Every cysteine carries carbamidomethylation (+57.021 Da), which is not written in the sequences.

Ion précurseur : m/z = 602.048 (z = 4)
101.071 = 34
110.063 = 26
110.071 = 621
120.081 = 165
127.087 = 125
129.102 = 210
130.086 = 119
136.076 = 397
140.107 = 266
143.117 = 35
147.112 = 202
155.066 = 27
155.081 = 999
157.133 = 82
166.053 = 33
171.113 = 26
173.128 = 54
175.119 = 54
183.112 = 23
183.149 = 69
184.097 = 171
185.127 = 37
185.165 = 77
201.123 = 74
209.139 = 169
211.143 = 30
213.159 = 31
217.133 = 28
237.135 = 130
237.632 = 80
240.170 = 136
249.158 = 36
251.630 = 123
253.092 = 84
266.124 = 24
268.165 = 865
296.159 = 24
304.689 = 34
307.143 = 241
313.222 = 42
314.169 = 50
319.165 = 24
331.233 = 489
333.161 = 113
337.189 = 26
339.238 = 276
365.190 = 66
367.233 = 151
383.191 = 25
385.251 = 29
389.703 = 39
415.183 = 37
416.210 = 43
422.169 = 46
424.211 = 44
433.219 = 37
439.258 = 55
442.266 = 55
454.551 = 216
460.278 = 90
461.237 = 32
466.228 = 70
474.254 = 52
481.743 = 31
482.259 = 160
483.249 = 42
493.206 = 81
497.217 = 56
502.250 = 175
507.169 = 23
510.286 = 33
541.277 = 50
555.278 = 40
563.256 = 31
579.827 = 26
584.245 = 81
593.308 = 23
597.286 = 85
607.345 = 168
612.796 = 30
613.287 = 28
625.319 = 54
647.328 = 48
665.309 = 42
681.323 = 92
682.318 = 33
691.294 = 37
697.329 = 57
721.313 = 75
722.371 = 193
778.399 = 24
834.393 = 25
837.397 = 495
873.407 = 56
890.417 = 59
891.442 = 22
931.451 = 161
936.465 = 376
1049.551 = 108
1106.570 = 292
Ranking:
1. HVAGHYISPFHDIPLK(+100.02)ADCK (almost certain, 99%)
PTMs: succinylation on K16
Molecular formula: C109H161N29O31S
Theoretical neutral mass: 2404.1634 Da
Bond coverage: 17 of 19
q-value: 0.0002
From protein: Inorganic pyrophosphatase 2, mitochondrial (Ppa2, Q91VM9)
Organism: Mus musculus
Precursor neutral mass: 2404.163 Da
Stretches of unproven order: H1-V2, A3-G4
Ion assignments: 110.071 = immonium H, 120.081 = immonium F, 129.102 = y1-H2O, 130.086 = y1-NH3, 136.076 = immonium Y, 147.112 = y1, 209.139 = a2, 237.135 = b2, 251.630 = b5^2+, 266.124 = int AGH, 307.143 = y2, 333.161 = b6^2+, 365.190 = b4, 389.703 = b7^2+, 415.183 = int K(+100.02)AD, 416.210 = b11^3+, 422.169 = y3, 424.211 = b8-H2O^2+, 433.219 = b8^2+, 454.551 = b12^3+, 461.237 = int YISP, 466.228 = y7^2+, 474.254 = a5, 481.743 = b9^2+, 493.206 = y4, 497.217 = int PFHD, 502.250 = b5, 555.278 = b10^2+, 625.319 = int PLK(+100.02)AD, 665.309 = b6, 681.323 = b12^2+, 721.313 = y5, 778.399 = b7, 834.393 = y6, 931.451 = y7

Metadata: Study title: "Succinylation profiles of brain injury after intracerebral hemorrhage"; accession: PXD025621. Source organism: Mus musculus. Experimental condition: strain: C57BL/6; material: brain tissue; treatment: sham (saline injection); time: 3 days after surgery; extract: succinyllysine-enriched peptides. The protease used was trypsin. Acquired on Q Exactive HF with HCD.